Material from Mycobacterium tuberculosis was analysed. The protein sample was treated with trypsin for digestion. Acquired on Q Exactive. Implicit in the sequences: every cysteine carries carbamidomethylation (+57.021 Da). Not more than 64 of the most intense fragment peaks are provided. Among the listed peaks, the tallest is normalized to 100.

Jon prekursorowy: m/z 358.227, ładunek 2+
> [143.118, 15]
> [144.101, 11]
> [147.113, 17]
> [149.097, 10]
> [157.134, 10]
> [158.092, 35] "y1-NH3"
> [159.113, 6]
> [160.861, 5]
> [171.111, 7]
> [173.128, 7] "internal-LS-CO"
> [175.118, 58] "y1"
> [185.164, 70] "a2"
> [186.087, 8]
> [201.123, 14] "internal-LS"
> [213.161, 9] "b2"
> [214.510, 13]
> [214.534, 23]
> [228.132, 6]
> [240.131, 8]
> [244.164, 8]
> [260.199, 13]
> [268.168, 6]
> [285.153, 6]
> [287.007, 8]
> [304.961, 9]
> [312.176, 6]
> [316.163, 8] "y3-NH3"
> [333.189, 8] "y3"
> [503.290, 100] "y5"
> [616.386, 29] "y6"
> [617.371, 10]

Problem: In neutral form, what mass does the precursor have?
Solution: The value is 714.439 Da, the product of (m/z − 1.00728) and 2.

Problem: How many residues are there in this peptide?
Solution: A total of 7 residues.

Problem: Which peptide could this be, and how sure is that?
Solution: VLGLSAR [fairly confident]

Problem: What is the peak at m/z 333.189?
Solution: At m/z 333.189 the ion is y3, which denotes the last 3 residues (SAR), charge 1+.

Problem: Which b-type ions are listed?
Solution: b2.

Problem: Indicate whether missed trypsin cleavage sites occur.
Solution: It has none.

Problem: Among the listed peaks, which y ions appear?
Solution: y1, y3, y5 and y6.